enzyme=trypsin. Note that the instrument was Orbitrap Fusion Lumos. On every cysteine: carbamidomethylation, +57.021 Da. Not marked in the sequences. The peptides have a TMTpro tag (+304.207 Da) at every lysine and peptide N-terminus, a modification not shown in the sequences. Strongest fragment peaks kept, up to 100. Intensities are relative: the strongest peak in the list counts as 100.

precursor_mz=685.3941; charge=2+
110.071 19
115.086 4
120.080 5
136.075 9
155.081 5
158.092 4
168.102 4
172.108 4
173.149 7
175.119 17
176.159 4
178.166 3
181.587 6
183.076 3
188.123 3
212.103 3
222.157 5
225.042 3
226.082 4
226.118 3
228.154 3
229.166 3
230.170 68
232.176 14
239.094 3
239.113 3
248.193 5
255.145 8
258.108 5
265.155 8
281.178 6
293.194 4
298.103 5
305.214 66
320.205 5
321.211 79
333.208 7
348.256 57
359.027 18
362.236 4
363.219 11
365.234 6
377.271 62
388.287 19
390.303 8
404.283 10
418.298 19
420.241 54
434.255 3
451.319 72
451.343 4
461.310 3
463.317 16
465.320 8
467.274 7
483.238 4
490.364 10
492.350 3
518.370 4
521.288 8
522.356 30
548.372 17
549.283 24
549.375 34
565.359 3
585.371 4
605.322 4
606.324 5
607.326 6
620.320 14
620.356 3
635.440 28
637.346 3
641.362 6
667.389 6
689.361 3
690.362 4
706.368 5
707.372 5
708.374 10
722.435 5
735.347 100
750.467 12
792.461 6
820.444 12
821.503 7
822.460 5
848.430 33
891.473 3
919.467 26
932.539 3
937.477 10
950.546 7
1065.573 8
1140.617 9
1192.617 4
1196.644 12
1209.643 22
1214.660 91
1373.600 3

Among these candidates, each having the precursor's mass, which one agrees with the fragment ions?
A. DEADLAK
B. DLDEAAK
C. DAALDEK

A fits best.

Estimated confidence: confident, 99%
Identified fragments:
y1 451.319
y2 522.356
y3 635.440
y4 750.467
y5 821.503
y6 950.546
b1 420.241
b2 549.283
b3 620.320
b4 735.347
b5 848.430
b6 919.467
y6-H2O 932.539
a2 521.288
a6 891.473
tag ion 305.214